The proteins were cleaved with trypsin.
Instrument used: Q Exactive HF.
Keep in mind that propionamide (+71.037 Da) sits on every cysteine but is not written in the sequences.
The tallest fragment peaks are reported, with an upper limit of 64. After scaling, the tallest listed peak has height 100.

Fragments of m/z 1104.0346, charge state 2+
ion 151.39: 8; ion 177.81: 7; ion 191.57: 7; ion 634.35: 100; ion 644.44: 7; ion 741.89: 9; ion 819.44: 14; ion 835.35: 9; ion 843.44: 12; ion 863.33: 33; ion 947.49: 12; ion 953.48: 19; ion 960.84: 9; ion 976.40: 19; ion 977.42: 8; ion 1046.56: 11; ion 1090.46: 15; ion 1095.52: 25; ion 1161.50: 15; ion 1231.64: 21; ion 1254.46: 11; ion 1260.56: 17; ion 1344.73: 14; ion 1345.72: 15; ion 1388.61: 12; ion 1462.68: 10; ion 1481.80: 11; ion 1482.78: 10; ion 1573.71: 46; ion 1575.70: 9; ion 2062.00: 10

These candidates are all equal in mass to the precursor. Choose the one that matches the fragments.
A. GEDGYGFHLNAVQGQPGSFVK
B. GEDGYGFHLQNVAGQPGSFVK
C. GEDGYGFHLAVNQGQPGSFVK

Choose A, GEDGYGFHLNAVQGQPGSFVK.

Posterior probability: 0.99
Fragment annotation: 634.35 is y6 | 819.44 is y8 | 947.49 is y9 | 1046.56 is y10 | 1231.64 is y12 | 1344.73 is y13 | 1481.80 is y14 | 843.44 is y16^2 | 953.48 is y18^2 | 863.33 is b8 | 976.40 is b9 | 1090.46 is b10 | 1161.50 is b11 | 1260.56 is b12 | 1388.61 is b13 | 1573.71 is b15 | 1095.52 is prec-NH3^2 | 1345.72 is y13 13C